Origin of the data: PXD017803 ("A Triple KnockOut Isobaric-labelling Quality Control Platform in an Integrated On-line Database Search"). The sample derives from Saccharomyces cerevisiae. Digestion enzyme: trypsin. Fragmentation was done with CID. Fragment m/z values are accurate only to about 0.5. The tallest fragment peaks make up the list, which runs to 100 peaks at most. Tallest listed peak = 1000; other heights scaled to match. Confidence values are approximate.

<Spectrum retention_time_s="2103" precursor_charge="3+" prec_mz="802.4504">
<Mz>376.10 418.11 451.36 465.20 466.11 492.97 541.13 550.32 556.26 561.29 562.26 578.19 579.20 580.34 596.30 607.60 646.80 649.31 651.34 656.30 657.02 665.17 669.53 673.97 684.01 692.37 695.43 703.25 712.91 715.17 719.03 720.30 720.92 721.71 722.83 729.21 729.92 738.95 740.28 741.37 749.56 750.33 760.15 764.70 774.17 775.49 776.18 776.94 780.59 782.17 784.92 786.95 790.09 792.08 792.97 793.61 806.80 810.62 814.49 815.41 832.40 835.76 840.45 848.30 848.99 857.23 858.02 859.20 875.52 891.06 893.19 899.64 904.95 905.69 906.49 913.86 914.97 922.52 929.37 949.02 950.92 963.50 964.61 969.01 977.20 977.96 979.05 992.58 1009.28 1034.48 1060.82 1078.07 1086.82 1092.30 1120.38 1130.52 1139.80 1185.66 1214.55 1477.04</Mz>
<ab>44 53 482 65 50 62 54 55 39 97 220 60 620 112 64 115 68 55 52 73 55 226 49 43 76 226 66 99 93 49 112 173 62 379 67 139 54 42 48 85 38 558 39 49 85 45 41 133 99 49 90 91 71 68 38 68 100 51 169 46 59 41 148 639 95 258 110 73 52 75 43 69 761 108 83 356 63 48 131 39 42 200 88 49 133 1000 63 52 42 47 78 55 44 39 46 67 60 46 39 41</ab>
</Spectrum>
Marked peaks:
451.36	y1 +K[+304.2054]
579.20	y2 +Q
692.37	y3 +L
963.50	y6 +GIT
596.30	y8++ +DI
738.95	y11++ +GLD
715.17	b3 +[+304.2054]-HC[+57.0215]L
814.49	b4 +V
929.37	b5 +N[+0.9840]
1214.55	b8 +GLD
607.60	b8++
665.17	b9++ +D
721.71	b10++ +I
750.33	b11++ +G
806.80	b12++ +I
857.23	b13++ +T
913.86	b14++ +L
977.96	b15++ +Q
561.29	y2-H2O
562.26	y2-NH3
775.49	y4-H2O
712.91	b10-H2O++
741.37	b11-H2O++
848.30	b13-H2O++
904.95	b14-H2O++
580.34	y2 M+1
815.41	b4 M+1
964.61	y6 M+1
Proposed peptide: [+304.2054]-HC[+57.0215]LVN[+0.9840]GLDDIGITLQK[+304.2054] (95%)
PTMs: an iTRAQ 8-plex tag on the N-terminus, carbamidomethylation on C2, deamidation on N5 and an iTRAQ 8-plex tag on K16 | Molecular formula: C91[13C]14H177N27[15N]2O32S | Calculated mass: 2404.3246 Da | Precursor error: +2.0 ppm | Protein: 3-isopropylmalate dehydratase (LEU1, P07264) | Measured neutral mass: 2404.329 Da